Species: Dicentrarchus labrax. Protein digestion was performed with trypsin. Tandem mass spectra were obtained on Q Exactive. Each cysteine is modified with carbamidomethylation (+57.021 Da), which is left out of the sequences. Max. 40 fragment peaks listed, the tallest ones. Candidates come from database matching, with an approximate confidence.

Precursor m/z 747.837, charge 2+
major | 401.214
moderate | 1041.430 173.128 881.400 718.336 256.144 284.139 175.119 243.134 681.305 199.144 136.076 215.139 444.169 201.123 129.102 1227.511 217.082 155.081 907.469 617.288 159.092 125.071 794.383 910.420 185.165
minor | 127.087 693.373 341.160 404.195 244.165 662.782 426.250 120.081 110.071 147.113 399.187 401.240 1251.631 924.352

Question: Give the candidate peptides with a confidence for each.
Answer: IGPWCYTTDPER, probability 0.99

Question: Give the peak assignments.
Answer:
* 175.119 = y1
* 401.214 = y3
* 617.288 = y5
* 718.336 = y6
* 881.400 = y7
* 1041.430 = y8
* 1227.511 = y9
* 662.782 = y10 2+
* 127.087 = internal-GP-CO
* 155.081 = internal-GP
* 217.082 = internal-TD
* 256.144 = internal-PW-CO
* 284.139 = internal-PW
* 341.160 = internal-GPW
* 444.169 = internal-PWC
* 136.076 = immonium Y
* 159.092 = immonium W